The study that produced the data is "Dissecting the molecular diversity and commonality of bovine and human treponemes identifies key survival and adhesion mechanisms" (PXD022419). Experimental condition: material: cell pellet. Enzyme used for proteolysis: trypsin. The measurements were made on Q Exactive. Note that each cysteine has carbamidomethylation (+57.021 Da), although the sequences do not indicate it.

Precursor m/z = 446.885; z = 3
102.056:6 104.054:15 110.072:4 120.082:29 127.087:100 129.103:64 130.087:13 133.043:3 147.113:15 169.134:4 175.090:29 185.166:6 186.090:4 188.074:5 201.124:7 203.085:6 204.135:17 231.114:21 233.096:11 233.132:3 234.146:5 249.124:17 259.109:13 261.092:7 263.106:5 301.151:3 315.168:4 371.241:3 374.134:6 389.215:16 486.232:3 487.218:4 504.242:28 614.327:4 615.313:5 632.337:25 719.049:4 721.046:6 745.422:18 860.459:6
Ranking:
- AMEFDIKDGQGK, very strong
Mods: none; Theoretical neutral mass: 1337.6286 Da; Backbone bonds with an ion: 7 of 11; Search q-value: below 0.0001; Source protein: DUF1565 domain-containing protein (HMPREF9195_00873, A0AA87NR68); Position in protein: 117-128
What each peak is: 102.056 -> imm E; 104.054 -> imm M; 120.082 -> imm F; 129.103 -> y1-H2O; 130.087 -> y1-NH3; 147.113 -> y1; 175.090 -> a2; 203.085 -> b2; 204.135 -> y2; 233.096 -> int ME-CO; 261.092 -> int ME; 263.106 -> int FD; 301.151 -> int KDG; 315.168 -> y3-NH3; 389.215 -> y4; 486.232 -> y5-H2O; 487.218 -> y5-NH3; 504.242 -> y5; 614.327 -> y6-H2O; 615.313 -> y6-NH3; 632.337 -> y6; 745.422 -> y7